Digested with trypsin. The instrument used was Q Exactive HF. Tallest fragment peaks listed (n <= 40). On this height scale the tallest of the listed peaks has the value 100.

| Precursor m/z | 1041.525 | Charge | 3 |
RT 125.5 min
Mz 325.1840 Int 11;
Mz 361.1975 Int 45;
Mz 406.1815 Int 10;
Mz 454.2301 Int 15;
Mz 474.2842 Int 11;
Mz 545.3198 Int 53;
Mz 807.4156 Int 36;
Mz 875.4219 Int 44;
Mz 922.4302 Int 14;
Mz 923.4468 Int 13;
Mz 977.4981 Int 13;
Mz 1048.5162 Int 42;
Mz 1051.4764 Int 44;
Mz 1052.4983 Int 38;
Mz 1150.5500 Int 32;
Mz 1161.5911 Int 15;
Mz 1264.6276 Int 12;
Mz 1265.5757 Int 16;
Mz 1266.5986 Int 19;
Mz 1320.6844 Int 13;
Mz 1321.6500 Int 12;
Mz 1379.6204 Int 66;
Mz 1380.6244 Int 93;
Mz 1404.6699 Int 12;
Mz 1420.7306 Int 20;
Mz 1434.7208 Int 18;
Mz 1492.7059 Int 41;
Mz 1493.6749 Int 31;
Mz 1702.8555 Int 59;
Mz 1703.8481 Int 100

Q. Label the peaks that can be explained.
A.
- 361.1975: y(2) +WR
- 474.2842: y(3) +I
- 545.3198: y(4) +A
- 807.4156: y(6) +FD
- 922.4302: y(7) +D
- 1051.4764: y(8) +E
- 1150.5500: y(9) +V
- 1265.5757: y(10) +D
- 1379.6204: y(11) +N
- 1492.7059: y(12) +I
- 1702.8555: y(14) +PL
- 977.4981: b(9)
- 1048.5162: b(10) +A
- 1161.5911: b(11) +L
- 1420.7306: b(14) +TGT
- 325.1840: internal NPL
- 406.1815: internal PGHN
- 1380.6244: y(11) iso1
- 1703.8481: y(14) iso1

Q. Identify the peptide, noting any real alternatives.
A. TPGHNPLM(+15.99)LALTGTPLINDVEDFDAIWR (99%)

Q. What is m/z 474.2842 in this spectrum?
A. m/z 474.2842 is due to y(3), that is, the last 3 residues (IWR), charge 1+.

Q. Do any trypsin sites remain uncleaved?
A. Zero missed sites.